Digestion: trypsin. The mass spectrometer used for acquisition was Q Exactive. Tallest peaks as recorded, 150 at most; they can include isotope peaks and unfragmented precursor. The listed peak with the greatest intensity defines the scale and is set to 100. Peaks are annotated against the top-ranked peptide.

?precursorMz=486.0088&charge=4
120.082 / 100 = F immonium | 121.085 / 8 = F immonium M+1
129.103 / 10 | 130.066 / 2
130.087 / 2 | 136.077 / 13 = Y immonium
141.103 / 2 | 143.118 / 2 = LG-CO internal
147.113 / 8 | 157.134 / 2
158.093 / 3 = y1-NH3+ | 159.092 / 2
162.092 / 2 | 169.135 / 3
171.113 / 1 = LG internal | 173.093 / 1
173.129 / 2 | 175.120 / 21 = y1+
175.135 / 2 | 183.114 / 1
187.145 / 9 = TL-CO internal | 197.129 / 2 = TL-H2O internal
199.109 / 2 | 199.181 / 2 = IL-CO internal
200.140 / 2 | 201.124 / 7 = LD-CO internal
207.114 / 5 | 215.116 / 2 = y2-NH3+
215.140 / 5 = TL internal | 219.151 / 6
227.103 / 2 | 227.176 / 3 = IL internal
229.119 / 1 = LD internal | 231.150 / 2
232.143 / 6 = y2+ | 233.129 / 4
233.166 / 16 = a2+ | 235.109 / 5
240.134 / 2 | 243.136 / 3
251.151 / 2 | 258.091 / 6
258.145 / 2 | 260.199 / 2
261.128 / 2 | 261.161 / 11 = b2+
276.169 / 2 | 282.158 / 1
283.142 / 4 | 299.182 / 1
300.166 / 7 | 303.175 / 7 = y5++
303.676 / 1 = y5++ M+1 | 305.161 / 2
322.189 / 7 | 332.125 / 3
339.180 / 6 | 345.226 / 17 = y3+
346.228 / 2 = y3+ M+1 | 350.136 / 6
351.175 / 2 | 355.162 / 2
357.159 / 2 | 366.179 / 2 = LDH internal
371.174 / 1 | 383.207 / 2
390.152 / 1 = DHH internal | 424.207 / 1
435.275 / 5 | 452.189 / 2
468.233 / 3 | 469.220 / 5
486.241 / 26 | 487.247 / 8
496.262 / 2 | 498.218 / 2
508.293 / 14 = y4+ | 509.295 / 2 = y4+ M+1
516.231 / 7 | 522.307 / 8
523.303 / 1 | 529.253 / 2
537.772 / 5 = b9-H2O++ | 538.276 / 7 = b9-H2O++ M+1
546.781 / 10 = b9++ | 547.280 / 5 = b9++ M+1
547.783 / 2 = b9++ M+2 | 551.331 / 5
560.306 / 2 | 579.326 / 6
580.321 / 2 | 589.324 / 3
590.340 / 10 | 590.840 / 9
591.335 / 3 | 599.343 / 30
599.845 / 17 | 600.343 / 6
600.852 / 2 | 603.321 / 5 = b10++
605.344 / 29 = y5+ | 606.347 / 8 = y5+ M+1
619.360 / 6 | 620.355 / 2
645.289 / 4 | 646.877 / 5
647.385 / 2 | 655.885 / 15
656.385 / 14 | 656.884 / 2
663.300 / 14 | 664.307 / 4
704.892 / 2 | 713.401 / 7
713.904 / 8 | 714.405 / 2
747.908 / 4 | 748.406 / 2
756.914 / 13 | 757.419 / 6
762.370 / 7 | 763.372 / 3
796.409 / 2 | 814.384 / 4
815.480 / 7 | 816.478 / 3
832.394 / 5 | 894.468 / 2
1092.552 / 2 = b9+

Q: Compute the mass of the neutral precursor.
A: The calculation (m/z − 1.00728) × 4 returns 1940.006 Da.

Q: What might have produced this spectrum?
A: LFILDHHDTLMPYLGR
Confidence: firm, 99%

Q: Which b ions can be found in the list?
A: b2, b9 and b10.

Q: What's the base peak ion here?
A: The ion F immonium gives the peak at m/z 120.082; it corresponds to the immonium ion of phenylalanine.

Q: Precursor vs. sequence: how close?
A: The error is +4.2 ppm relative to the theoretical m/z of 486.0067.